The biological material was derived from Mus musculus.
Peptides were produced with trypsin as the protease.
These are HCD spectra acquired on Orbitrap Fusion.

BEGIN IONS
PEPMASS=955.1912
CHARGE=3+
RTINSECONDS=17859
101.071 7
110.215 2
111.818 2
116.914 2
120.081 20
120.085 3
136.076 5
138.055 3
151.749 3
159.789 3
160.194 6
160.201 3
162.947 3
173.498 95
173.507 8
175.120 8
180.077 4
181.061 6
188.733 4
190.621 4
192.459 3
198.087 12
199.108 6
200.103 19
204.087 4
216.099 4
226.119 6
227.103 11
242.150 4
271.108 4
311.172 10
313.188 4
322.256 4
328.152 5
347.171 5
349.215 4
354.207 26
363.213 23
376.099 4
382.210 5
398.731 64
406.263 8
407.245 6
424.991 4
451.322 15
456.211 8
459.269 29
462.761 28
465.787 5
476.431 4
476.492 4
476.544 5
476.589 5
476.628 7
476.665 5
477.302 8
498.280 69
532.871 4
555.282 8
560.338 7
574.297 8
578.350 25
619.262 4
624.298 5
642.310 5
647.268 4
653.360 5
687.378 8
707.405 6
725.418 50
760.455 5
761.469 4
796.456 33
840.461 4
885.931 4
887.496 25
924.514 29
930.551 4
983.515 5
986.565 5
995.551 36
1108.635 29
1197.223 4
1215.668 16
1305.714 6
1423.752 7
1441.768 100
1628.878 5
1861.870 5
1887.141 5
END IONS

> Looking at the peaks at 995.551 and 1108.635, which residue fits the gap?
Gap: 113.084 | Match: leucine or isoleucine (L/I) | Residue mass: 113.084

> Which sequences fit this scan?
* (+304.21)-TATFAQALQSVPETQVSILDNGLR (0.99)

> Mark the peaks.
1441.768,y13
725.418,b4
995.551,b7
796.456,b5
459.269,y4
1108.635,b8
924.514,b6
578.350,b3
887.496,y8
120.081,imm(F)
200.103,int. AQ
1215.668,y11
198.087,int. QS-H2O
227.103,int. PE
687.378,y6
175.120,y1
555.282,int. PETQV
456.211,int. PETQ
574.297,y5
406.263,b1
477.302,b2
1423.752,y13-H2O
560.338,b3-H2O
101.071,imm(Q)
199.108,int. PE-CO
707.405,b4-H2O
1305.714,b10-H2O
986.565,y9
642.310,int. PETQVS
328.152,int. PET
347.171,int. FAQ
216.099,int. QS
313.188,int. QAL
242.150,int. LQ